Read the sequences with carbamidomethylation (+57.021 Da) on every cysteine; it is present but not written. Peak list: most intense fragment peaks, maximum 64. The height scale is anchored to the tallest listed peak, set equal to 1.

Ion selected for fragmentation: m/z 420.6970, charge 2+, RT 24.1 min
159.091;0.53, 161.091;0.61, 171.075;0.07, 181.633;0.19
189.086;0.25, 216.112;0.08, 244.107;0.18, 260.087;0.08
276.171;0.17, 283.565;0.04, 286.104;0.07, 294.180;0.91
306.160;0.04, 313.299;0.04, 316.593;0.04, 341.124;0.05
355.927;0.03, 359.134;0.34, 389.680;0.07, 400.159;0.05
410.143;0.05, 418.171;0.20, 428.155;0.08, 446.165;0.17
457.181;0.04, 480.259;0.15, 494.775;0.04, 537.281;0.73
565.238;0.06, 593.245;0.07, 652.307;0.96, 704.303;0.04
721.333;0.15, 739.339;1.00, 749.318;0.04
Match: TSDGWFK
Certainty: very high, 99%
Formula: C39H53N9O12; Calculated monoisotopic mass: 839.3814 Da; Explained intensity: 85%; Bonds covered: 5 of 6; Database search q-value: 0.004; Protein match: Long-chain-fatty-acid--CoA ligase 1 (FAA1, P30624); Residues: 529-535; Taxon: Saccharomyces cerevisiae; Measured neutral mass: 839.379 Da; Cleavage: one end was not made by the enzyme; Residues whose order the peaks leave open: F6-K7
Peak assignments:
159.091;0.53 "W immonium", 161.091;0.61 "a2", 171.075;0.07 "b2-H2O", 181.633;0.19 "n/a"
189.086;0.25 "b2", 216.112;0.08 "internal GW-CO", 244.107;0.18 "internal GW", 260.087;0.08 "internal SDG"
276.171;0.17 "y2-H2O", 283.565;0.04 "n/a", 286.104;0.07 "b3-H2O", 294.180;0.91 "y2"
306.160;0.04 "n/a", 313.299;0.04 "n/a", 316.593;0.04 "n/a", 341.124;0.05 "n/a"
355.927;0.03 "n/a", 359.134;0.34 "internal DGW", 389.680;0.07 "n/a", 400.159;0.05 "n/a"
410.143;0.05 "n/a", 418.171;0.20 "n/a", 428.155;0.08 "n/a", 446.165;0.17 "internal SDGW"
457.181;0.04 "n/a", 480.259;0.15 "y3", 494.775;0.04 "n/a", 537.281;0.73 "y4"
565.238;0.06 "n/a", 593.245;0.07 "n/a", 652.307;0.96 "y5", 704.303;0.04 "n/a"
721.333;0.15 "y6-H2O", 739.339;1.00 "y6", 749.318;0.04 "n/a"

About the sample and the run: The specimen is from Saccharomyces cerevisiae. Sample details: strain: BY4741; material: isolated vacuoles; genotype: vps35 deletion; time: stationary phase. The peptides come from proteins digested with trypsin. Measured on Orbitrap Eclipse (HCD).